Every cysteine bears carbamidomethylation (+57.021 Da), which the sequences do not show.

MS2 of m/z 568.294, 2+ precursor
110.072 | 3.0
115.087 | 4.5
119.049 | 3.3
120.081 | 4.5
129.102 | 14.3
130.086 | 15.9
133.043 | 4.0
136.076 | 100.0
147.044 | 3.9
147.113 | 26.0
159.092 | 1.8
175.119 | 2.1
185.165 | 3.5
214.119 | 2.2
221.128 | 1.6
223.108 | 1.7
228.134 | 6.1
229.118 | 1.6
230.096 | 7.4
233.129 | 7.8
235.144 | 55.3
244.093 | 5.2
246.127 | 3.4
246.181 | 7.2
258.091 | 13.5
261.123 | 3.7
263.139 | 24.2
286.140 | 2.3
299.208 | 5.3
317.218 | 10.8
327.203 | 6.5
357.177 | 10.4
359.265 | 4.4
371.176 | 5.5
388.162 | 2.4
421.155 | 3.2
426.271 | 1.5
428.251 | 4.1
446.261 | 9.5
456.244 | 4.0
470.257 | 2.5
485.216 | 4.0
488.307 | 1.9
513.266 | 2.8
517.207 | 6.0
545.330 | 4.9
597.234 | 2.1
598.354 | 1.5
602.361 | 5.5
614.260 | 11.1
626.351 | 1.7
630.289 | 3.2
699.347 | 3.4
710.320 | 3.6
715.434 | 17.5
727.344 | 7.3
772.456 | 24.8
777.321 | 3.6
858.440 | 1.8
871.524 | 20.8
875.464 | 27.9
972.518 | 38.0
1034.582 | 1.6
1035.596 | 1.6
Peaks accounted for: y1-H2O = 129.10; y1-NH3 = 130.09; immonium C(cam) = 133.04; immonium Y = 136.08; y1 = 147.11; int. LN = 228.13; int. PC-CO = 230.10; a2 = 233.13; int. NE = 244.09; y2 = 246.18; int. PC = 258.09; b2 = 261.12; int. LNE = 357.18; y3 = 359.27; int. PCL = 371.18; int. CLN = 388.16; b3 = 421.16; int. NELV = 456.24; int. LNEL = 470.26; int. PCLN = 485.22; y4 = 488.31; int. CLNE = 517.21; int. PCLNE = 614.26; y6 = 715.43; int. PCLNEL = 727.34; b6 = 777.32; y7-NH3 = 858.44; y7 = 875.46; y8 = 972.52
Best candidate: YPCLNELVK
Certainty: firm, 99%
Lower-ranked matches: -
Modifications: only the fixed ones; Molecular formula: C51H82N12O15S; Monoisotopic mass: 1134.5743 Da; Matched intensity: 61%; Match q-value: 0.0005; Neutral mass: 1134.573 Da; Stretches of unproven order: L4-N5

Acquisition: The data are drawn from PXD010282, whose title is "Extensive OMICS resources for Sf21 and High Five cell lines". Species in the dataset: Spodoptera frugiperda and Trichoplusia ni. Conditions of this sample: strain: Sf21; material: cells; extract: tryptic peptides, high pH reversed-phase prefractionated; method: MaxQuant Andromeda peak list, HCD FTMS. Proteolysis: trypsin. Charge deconvolution was applied to those fragments whose charge was readable.